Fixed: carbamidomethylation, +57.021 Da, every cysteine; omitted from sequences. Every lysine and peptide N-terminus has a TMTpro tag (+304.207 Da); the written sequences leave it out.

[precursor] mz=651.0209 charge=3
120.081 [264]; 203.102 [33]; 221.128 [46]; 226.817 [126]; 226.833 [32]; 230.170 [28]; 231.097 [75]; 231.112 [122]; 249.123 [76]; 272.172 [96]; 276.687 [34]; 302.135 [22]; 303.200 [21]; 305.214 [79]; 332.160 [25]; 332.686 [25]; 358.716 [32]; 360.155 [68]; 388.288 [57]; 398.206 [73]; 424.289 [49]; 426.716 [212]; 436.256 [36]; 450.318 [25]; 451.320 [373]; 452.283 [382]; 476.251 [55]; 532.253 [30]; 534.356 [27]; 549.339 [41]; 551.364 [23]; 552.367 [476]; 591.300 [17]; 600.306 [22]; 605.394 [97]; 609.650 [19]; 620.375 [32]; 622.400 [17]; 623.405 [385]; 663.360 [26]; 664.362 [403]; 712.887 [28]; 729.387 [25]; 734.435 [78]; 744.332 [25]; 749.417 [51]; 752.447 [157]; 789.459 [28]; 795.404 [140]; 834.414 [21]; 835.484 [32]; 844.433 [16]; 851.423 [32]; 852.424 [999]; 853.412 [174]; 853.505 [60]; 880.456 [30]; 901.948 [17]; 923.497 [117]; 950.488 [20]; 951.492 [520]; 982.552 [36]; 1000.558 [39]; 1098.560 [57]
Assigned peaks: y1 +K = 451.320 | y2 +T = 552.367 | y2^2+ = 276.687 | y3 +A = 623.405 | y4 +E = 752.447 | y6 +FT = 1000.558 | b1 +F = 452.283 | b2 +P = 549.339 | b3 +D = 664.362 | b4 +M = 795.404 | b5 +G = 852.424 | b6 +V = 951.492 | b7 +F = 1098.560 | y2-H2O = 534.356 | y3-H2O = 605.394 | y3-H2O^2+ = 303.200 | y4-H2O = 734.435 | y5-H2O = 835.484 | y6-H2O = 982.552 | b5-H2O = 834.414 | a1 = 424.289 | a6 = 923.497 | int. TE-CO = 203.102 | int. FT-CO = 221.128 | int. TE = 231.097 | int. FT-H2O = 231.112 | int. FT = 249.123 | int. TEA = 302.135 | immonium F = 120.081 | intact tag = 305.214
Candidates, best first:
- FPDMGVFTEATK	very strong
Modified residues: only the fixed ones
Elemental formula: C77[13C]14H141N15[15N]4O25S
Cleavages seen: 11 of 11
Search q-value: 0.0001
Protein: D-alanine--D-alanine ligase (ddl, Q6MQ94)
Protein positions: 53-64
Taxon: Bdellovibrio bacteriovorus
Precursor neutral mass: 1950.041 Da
Residues whose order the peaks leave open: none

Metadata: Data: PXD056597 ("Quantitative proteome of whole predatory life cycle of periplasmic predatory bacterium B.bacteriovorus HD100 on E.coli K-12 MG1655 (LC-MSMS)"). The sample under study is from Bdellovibrio bacteriovorus HD100. The sample: strain: HD100 and K-12 MG1655; material: cell pellet; genotype: wild type; medium: Ca/HEPES buffer. Proteins were cut into peptides with trypsin. Instrument used: Orbitrap Fusion Lumos.